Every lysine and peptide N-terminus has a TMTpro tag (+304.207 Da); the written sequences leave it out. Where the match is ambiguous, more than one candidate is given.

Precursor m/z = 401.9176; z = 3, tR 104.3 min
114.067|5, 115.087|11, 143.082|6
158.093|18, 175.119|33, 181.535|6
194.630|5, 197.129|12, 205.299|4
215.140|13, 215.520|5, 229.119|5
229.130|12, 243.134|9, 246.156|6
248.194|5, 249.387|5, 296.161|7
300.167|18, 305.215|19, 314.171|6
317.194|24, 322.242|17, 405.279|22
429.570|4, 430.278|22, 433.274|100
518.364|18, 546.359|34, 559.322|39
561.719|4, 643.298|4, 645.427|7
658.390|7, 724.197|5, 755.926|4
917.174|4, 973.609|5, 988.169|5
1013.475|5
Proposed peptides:
- QLVEIAAR	near certain
Modifications: only the fixed ones | Formula: C47[13C]7H95N13[15N]2O15 | Theoretical neutral mass: 1202.7308 Da | Bonds covered: 7 of 7 | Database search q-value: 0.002 | Taxon: Mus musculus | Precursor neutral mass: 1202.731 Da | Order not shown by the fragments: none
Peaks accounted for: 115.09 internal AA-CO; 143.08 internal AA; 158.09 y1-NH3; 175.12 y1; 215.14 internal EI-CO; 229.12 internal VE; 229.13 y2-NH3; 243.13 internal EI; 246.16 y2; 296.16 internal EIA-H2O; 300.17 y3-NH3; 305.22 intact tag; 314.17 internal EIA; 317.19 y3; 405.28 a1; 430.28 y4; 433.27 b1; 518.36 a2; 546.36 b2; 559.32 y5; 645.43 b3; 658.39 y6

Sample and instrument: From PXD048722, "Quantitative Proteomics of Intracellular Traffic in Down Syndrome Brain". The sample was sourced from Mus musculus. Sample details: strain: Ts65Dn x B6C3F1 offspring; material: cerebral cortex synaptic fraction; extract: Triton-insoluble synaptic fraction. Digestion was done with trypsin. MS used: Orbitrap Fusion.